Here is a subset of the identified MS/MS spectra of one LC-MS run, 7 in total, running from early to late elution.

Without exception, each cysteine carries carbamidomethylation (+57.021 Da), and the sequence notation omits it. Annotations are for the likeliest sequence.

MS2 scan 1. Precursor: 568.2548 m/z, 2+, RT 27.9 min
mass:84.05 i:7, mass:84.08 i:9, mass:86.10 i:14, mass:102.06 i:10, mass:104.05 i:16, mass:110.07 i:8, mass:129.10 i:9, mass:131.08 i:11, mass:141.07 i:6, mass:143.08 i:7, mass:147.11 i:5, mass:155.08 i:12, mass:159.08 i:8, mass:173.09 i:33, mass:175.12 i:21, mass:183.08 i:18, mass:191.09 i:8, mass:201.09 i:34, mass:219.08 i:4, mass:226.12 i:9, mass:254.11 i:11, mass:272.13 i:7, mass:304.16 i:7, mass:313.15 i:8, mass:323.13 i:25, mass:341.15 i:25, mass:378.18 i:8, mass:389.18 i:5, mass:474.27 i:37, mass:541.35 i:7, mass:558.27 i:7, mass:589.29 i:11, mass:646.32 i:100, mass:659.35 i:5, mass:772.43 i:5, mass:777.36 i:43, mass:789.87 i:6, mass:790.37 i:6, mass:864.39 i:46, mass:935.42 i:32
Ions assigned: [(175.12, "y1+"), (304.16, "y2+"), (474.27, "y4+"), (589.29, "y5+"), (646.32, "y6+"), (777.36, "y7+"), (389.18, "y7++"), (864.39, "y8+"), (935.42, "y9+"), (201.09, "b2+"), (272.13, "b3+"), (183.08, "b2-H2O+"), (254.11, "b3-H2O+"), (341.15, "b4-H2O+"), (102.06, "a1+"), (173.09, "a2+"), (131.08, "internal AS-CO"), (141.07, "internal AS-H2O"), (143.08, "internal AA"), (159.08, "internal AS"), (191.09, "internal SM-CO"), (219.08, "internal SM"), (84.05, "imm E-H2O"), (86.10, "imm L/I"), (104.05, "imm M")]
Peptide call: EAASMGDGIER 0.99
Intensity explained: 80%
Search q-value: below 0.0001
Measured neutral mass: 1134.495 Da

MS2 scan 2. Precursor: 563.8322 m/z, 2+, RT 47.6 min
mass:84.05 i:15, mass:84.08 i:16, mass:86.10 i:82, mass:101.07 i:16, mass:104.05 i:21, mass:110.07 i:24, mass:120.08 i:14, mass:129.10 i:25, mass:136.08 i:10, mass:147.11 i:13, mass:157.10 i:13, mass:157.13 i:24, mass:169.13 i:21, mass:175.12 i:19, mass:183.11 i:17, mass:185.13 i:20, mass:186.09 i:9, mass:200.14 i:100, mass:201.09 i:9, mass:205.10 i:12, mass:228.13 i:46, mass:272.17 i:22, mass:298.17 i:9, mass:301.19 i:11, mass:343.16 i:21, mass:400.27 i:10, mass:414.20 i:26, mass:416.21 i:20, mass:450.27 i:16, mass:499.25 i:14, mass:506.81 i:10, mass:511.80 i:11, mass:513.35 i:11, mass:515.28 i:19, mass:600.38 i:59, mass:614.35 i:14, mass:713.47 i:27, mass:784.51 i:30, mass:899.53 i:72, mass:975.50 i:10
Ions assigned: [(175.12, "y1+"), (272.17, "y2+"), (400.27, "y3+"), (513.35, "y4+"), (600.38, "y5+"), (713.47, "y6+"), (784.51, "y7+"), (899.53, "y8+"), (450.27, "y8++"), (506.81, "y9++"), (228.13, "b2+"), (343.16, "b3+"), (414.20, "b4+"), (200.14, "a2+"), (157.13, "internal AI-CO"), (185.13, "internal AI"), (84.08, "imm K-NH3"), (86.10, "imm L/I")]
Peptide call: NLDAISLKPR 0.99
Intensity explained: 65%
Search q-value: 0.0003
Measured neutral mass: 1125.650 Da

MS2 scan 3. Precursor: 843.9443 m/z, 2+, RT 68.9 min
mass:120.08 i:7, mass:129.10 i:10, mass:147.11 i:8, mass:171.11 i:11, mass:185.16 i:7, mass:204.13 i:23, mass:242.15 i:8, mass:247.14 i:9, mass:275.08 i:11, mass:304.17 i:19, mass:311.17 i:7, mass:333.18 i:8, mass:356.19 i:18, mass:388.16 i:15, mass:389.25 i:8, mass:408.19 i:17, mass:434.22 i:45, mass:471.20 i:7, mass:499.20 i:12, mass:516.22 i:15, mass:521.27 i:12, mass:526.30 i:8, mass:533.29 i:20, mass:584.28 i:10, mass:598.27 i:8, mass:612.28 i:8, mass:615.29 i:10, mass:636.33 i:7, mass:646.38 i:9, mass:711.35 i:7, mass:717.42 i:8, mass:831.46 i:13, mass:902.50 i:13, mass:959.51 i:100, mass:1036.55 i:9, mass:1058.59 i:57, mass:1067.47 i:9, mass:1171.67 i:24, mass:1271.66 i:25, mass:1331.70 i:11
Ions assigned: [(147.11, "y1+"), (204.13, "y2+"), (333.18, "y3+"), (434.22, "y4+"), (533.29, "y5+"), (646.38, "y6+"), (717.42, "y7+"), (831.46, "y8+"), (902.50, "y9+"), (959.51, "y10+"), (1058.59, "y11+"), (1171.67, "y12+"), (1331.70, "y13+"), (171.11, "b2+"), (242.15, "b3+"), (356.19, "b4+"), (516.22, "b5+"), (129.10, "y1-H2O+"), (499.20, "b5-NH3+"), (612.28, "b6-NH3+"), (711.35, "b7-NH3+"), (275.08, "internal NC"), (388.16, "internal NCL")]
Peptide call: IGANCLVGANALVTEGK 0.99
Intensity explained: 71%
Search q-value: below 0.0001
Measured neutral mass: 1685.874 Da

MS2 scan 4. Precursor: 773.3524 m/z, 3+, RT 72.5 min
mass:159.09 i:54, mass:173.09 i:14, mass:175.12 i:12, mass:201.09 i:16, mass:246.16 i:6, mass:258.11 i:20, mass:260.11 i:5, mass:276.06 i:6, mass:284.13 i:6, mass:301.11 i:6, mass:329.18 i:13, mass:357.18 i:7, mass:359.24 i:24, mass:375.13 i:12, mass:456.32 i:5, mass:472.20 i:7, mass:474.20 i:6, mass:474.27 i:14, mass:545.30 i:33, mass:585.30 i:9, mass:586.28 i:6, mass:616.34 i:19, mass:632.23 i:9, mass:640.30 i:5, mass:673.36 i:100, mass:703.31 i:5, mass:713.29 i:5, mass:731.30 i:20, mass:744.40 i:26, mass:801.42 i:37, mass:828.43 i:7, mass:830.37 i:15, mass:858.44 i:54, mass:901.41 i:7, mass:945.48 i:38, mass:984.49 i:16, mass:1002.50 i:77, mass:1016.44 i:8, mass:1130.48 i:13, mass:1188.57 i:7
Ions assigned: [(175.12, "y1+"), (246.16, "y2+"), (359.24, "y3+"), (474.27, "y4+"), (545.30, "y5+"), (616.34, "y6+"), (673.36, "y7+"), (744.40, "y8+"), (801.42, "y9+"), (858.44, "y10+"), (945.48, "y11+"), (1002.50, "y12+"), (1188.57, "y13+"), (201.09, "b2+"), (258.11, "b3+"), (357.18, "b4+"), (472.20, "b5+"), (632.23, "b6+"), (731.30, "b7+"), (830.37, "b8+"), (901.41, "b9+"), (1016.44, "b10+"), (1130.48, "b11+"), (984.49, "y12-H2O+"), (586.28, "y13-NH3++"), (713.29, "b7-H2O+"), (173.09, "a2+"), (329.18, "a4+"), (703.31, "a7+"), (260.11, "internal CV"), (276.06, "internal DC"), (375.13, "internal VDC"), (474.20, "internal VDCV"), (159.09, "imm W")]
Peptide call: AEGVDCVVADNWGSGGAGAADLAR 0.99
Intensity explained: 95%
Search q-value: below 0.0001
Protein: Formate--tetrahydrofolate ligase (fhs, A0A9W6GXH9)
Position in protein: 464-487
Measured neutral mass: 2317.035 Da

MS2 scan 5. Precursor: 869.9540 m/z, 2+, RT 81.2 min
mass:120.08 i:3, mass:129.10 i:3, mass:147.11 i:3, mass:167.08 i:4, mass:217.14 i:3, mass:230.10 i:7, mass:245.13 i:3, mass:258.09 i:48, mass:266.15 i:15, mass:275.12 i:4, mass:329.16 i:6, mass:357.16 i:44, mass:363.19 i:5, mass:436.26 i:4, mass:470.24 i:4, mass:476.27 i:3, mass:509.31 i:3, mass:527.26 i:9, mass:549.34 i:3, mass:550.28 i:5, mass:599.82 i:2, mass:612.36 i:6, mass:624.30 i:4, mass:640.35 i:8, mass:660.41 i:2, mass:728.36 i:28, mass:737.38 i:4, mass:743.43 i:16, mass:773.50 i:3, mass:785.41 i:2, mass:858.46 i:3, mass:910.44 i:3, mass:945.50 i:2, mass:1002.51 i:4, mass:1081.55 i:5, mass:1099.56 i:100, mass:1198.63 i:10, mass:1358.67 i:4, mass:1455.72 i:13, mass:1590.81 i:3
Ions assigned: [(147.11, "y1+"), (363.19, "y3+"), (476.27, "y4+"), (743.43, "y7+"), (858.46, "y8+"), (1002.51, "y10+"), (1099.56, "y11+"), (550.28, "y11++"), (1198.63, "y12+"), (599.82, "y12++"), (1358.67, "y13+"), (1455.72, "y14+"), (728.36, "y14++"), (640.35, "b6+"), (129.10, "y1-H2O+"), (1081.55, "y11-H2O+"), (612.36, "a6+"), (230.10, "internal PC-CO"), (258.09, "internal PC"), (357.16, "internal PCV"), (470.24, "internal IPCV")]
Peptide call: LGIPCVPGSDGPILSEK 0.99
Intensity explained: 80%
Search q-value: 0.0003
Protein: Biotin carboxylase (accC, A0A3G8M4Q0)
Position in protein: 126-142
Measured neutral mass: 1737.893 Da

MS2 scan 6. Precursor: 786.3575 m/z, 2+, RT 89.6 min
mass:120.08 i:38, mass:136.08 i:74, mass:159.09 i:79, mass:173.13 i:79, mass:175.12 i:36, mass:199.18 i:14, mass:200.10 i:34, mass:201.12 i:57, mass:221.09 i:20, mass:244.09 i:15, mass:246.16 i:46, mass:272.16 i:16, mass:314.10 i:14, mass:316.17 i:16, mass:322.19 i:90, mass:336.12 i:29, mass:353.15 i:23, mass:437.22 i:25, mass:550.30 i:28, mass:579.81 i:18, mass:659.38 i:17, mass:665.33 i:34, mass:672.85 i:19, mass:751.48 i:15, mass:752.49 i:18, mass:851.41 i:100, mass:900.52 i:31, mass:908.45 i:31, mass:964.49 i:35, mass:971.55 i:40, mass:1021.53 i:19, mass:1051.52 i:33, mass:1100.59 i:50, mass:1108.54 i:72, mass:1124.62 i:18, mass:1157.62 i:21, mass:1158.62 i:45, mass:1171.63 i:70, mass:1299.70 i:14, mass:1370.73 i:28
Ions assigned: [(175.12, "y1+"), (322.19, "y2+"), (437.22, "y3+"), (550.30, "y4+"), (665.33, "y5+"), (851.41, "y6+"), (964.49, "y7+"), (1051.52, "y8+"), (1108.54, "y9+"), (221.09, "b2+"), (336.12, "b3+"), (173.13, "internal SI-CO"), (201.12, "internal SI"), (244.09, "internal DQ"), (120.08, "imm F"), (136.08, "imm Y"), (159.09, "imm W")]
Peptide call: YGDQGSIWDIDFR 0.99
Intensity explained: 58%
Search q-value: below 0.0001
Protein: 4-hydroxyphenylpyruvate dioxygenase (hppD, A0ABX6EKH2)
Position in protein: 138-150
Measured neutral mass: 1570.700 Da

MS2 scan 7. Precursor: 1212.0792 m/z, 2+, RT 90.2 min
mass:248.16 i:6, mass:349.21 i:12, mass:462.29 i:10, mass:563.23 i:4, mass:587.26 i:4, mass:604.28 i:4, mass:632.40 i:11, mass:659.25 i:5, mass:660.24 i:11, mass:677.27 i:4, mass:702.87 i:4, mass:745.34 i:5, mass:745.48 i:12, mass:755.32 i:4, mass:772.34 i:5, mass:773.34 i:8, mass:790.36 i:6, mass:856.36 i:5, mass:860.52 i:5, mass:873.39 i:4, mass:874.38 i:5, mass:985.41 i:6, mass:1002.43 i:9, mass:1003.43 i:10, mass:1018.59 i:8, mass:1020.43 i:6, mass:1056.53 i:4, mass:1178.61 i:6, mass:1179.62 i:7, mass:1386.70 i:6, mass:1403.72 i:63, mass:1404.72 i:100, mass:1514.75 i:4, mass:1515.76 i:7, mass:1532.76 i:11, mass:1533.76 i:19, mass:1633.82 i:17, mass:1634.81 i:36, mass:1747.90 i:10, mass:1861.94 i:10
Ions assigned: [(248.16, "y2+"), (349.21, "y3+"), (462.29, "y4+"), (632.40, "y6+"), (745.48, "y7+"), (860.52, "y8+"), (1018.59, "y10+"), (1178.61, "y11+"), (1403.72, "y13+"), (1532.76, "y14+"), (1633.82, "y15+"), (563.23, "b5+"), (677.27, "b6+"), (790.36, "b7+"), (1020.43, "b9+"), (1386.70, "y13-NH3+"), (1514.75, "y14-H2O+"), (659.25, "b6-H2O+"), (660.24, "b6-NH3+"), (772.34, "b7-H2O+"), (773.34, "b7-NH3+"), (873.39, "b8-H2O+"), (874.38, "b8-NH3+"), (1002.43, "b9-H2O+"), (1003.43, "b9-NH3+"), (1404.72, "y13+ 13C"), (1515.76, "y14-H2O+ 13C"), (1533.76, "y14+ 13C")]
Peptide call: WSGTMNLTEPQCGTDLGLLTTK 0.99
Intensity explained: 79%
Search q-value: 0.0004
Measured neutral mass: 2422.144 Da

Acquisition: The sample comes from Methylocystis hydrogenophila. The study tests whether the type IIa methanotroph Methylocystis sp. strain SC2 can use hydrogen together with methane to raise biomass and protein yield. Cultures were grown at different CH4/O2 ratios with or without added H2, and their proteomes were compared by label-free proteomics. Recorded for this sample: strain: SC2; material: cells. Enzymatic digestion was performed using trypsin. Measured on Q Exactive.